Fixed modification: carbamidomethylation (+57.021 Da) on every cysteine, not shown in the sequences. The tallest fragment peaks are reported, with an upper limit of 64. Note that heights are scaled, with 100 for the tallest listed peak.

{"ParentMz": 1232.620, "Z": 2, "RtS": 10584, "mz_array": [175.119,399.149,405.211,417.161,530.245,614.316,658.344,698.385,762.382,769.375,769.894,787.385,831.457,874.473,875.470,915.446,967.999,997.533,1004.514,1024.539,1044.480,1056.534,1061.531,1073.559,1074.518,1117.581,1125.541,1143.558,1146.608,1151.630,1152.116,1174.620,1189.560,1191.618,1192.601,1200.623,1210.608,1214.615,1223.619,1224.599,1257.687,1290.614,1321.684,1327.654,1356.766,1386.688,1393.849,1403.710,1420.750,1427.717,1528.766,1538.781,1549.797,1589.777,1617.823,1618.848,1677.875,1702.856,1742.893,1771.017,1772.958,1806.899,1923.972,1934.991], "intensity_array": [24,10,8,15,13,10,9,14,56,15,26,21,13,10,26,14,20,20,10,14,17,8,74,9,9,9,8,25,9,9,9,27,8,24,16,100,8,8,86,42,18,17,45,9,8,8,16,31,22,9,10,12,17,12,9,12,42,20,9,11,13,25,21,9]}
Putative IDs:
1. ETGEIKEQEVFIGELPLM[Oxidation]TER	near certain, 99%
Modifications: oxidation on M18
Formula: C107H174N26O38S
Intensity explained: 72%
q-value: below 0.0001
Measured neutral mass: 2463.225 Da
Order not shown by the fragments: E1-T2, G3-E4, P16-M18, T19-E20
Assignments: 175.119 (y1 +R), 405.211 (y3 +TE), 762.382 (y6 +PLM[Oxidation]), 875.470 (y7 +L), 1004.514 (y8 +E), 1061.531 (y9 +G), 1174.620 (y10 +I), 1321.684 (y11 +F), 1420.750 (y12 +V), 1549.797 (y13 +E), 1677.875 (y14 +Q), 1806.899 (y15 +E), 1934.991 (y16 +K), 967.999 (y16^2), 1024.539 (y17^2 +I), 1117.581 (y19^2 +GE), 417.161 (b4), 530.245 (b5 +I), 658.344 (b6 +K), 787.385 (b7 +E), 915.446 (b8 +Q), 1044.480 (b9 +E), 1143.558 (b10 +V), 1290.614 (b11 +F), 1403.710 (b12 +I), 1589.777 (b14 +GE), 1702.856 (b15 +L), 698.385 (y6-64), 997.533 (y9-64), 1257.687 (y11-64), 1742.893 (y15-64), 399.149 (b4-18), 769.375 (b7-18), 1125.541 (b10-18), 1386.688 (b12-17), 1200.623 (precursor-64^2), 1223.619 (precursor-18^2)

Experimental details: Conditions of this sample: organism: Synechococcus; treatment: cyanophage infection. Cleavage enzyme: trypsin. Setup: Q Exactive, HCD.